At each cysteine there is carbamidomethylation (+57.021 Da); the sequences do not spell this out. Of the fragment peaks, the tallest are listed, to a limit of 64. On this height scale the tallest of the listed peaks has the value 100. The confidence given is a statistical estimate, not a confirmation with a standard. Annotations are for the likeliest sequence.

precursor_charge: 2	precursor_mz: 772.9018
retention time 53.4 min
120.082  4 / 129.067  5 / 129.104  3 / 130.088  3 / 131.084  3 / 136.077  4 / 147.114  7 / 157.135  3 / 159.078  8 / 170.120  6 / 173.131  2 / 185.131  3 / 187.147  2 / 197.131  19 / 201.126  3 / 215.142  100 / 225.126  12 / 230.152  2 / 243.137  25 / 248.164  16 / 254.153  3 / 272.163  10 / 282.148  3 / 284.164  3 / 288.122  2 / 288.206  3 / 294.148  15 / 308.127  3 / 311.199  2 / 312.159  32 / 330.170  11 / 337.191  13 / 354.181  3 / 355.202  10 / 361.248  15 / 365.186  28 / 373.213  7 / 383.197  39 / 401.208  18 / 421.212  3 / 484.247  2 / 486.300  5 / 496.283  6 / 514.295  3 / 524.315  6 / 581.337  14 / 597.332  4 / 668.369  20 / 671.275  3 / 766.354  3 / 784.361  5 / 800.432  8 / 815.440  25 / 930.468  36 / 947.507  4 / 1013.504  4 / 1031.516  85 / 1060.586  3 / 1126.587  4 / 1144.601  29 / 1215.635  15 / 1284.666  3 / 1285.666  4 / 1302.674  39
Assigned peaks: 120.082 [Imm-F]; 129.104 [y1-H2O]; 130.088 [y1-NH3]; 131.084 [int. SA-CO]; 136.077 [Imm-Y]; 147.114 [y1]; 157.135 [int. AL-CO]; 159.078 [int. SA]; 173.131 [int. IS-CO]; 185.131 [int. AL]; 201.126 [int. IS]; 215.142 [a2]; 225.126 [b2-H2O]; 230.152 [y2-H2O]; 243.137 [b2]; 248.164 [y2]; 254.153 [int. ISA-H2O]; 272.163 [int. ISA]; 308.127 [int. SGY]; 312.159 [b3-H2O]; 330.170 [b3]; 361.248 [y3]; 373.213 [a4]; 383.197 [b4-H2O]; 401.208 [b4]; 421.212 [int. SGYL]; 486.300 [a5]; 496.283 [b5-H2O]; 514.295 [b5]; 524.315 [y4]; 581.337 [y5]; 597.332 [b6-H2O]; 668.369 [y6]; 815.440 [y7]; 930.468 [y8]; 1013.504 [y9-H2O]; 1031.516 [y9]; 1126.587 [y10-H2O]; 1144.601 [y10]; 1215.635 [y11]; 1284.666 [y12-H2O]; 1285.666 [y12-H2O M+1]; 1302.674 [y12]
Top hit: EISALTDFSGYLTK
Chance of being right: 0.99
PTMs: none | Precursor mass error: +7.8 ppm | Matched intensity: 82% | Cleavages seen: 12 of 13 | Observed mass: 1543.789 Da

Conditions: Origin (species): Homo sapiens. Enzyme: trypsin. The fragments were produced by HCD.